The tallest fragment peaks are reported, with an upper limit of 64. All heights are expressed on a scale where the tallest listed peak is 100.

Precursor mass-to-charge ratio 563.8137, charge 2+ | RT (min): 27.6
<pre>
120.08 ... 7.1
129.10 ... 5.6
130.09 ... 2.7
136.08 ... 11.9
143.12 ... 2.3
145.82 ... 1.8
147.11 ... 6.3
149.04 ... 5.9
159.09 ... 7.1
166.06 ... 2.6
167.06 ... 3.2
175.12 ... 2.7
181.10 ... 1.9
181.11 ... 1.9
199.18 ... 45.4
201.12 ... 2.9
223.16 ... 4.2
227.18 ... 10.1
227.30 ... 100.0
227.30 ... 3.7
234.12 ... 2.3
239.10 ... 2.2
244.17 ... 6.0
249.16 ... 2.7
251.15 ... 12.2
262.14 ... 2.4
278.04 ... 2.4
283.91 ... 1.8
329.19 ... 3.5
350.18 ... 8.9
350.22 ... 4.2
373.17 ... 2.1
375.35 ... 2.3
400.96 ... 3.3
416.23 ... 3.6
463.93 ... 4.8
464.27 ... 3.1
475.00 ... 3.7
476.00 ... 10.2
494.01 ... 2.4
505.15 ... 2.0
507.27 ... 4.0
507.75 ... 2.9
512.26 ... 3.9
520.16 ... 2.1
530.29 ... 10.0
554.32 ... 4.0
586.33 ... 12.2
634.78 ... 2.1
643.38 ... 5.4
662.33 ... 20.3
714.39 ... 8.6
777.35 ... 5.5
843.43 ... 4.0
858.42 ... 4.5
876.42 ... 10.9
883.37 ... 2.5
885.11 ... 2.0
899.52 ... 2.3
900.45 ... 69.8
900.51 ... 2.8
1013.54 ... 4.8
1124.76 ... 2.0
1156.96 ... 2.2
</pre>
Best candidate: LIGEQGISGPR (99%)
Mods: none
Molecular formula: C48H83N15O16
Intensity explained: 33%
Taxon: Homo sapiens
Stretches of unproven order: G6-I7, G9-P10
Peak identities: 175.12 y1; 199.18 a2; 227.18 b2; 329.19 y3; 416.23 y4; 507.27 y10(2+); 586.33 y6; 714.39 y7; 843.43 y8; 900.45 y9; 1013.54 y10

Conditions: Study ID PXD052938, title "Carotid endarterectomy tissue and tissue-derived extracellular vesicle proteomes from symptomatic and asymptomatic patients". The sample was prepared from Homo sapiens. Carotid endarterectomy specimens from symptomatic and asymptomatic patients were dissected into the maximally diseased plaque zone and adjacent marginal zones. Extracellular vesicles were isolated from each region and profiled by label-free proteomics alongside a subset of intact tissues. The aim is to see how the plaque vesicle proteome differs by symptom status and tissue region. Digestion of the proteins employed trypsin. Spectra were recorded on Orbitrap Exploris 480 using HCD fragmentation.